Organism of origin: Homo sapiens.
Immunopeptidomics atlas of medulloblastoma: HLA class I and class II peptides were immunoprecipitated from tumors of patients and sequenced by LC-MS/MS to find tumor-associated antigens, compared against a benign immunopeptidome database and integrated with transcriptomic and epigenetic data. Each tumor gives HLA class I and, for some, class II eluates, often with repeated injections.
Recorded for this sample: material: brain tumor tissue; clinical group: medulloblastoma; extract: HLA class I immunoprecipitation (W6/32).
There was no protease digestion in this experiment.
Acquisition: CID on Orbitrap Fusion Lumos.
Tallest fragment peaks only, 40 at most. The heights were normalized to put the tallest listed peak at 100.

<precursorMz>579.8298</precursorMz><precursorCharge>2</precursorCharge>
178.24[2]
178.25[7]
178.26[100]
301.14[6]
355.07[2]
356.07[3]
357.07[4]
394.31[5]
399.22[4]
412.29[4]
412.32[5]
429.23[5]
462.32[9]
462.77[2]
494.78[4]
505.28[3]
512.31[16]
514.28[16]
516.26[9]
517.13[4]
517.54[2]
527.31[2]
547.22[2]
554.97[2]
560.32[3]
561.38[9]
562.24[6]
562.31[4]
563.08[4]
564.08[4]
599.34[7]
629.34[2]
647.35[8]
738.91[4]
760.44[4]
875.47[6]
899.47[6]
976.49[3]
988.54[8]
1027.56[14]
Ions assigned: 512.31 b5, 514.28 b9^2, 1027.56 b9, 516.26 internal SWNK, 647.35 y5, 988.54 y8, 599.34 b6, 875.47 y7, 899.47 b8, 429.23 y7-18^2, 399.22 b4, 494.78 y8^2, 760.44 y6, 560.32 y4, 505.28 b9-18^2, 629.34 y5-18
Potential peptides:
#1 AVLDLSWNKL (confidence 0.99)
Formula: C54H87N13O15
Precursor error: +0.5 ppm
Bond coverage: 7 of 9
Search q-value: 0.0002
Neutral mass: 1157.645 Da
Order not fixed by the main ion series: A1-V2, W7-N8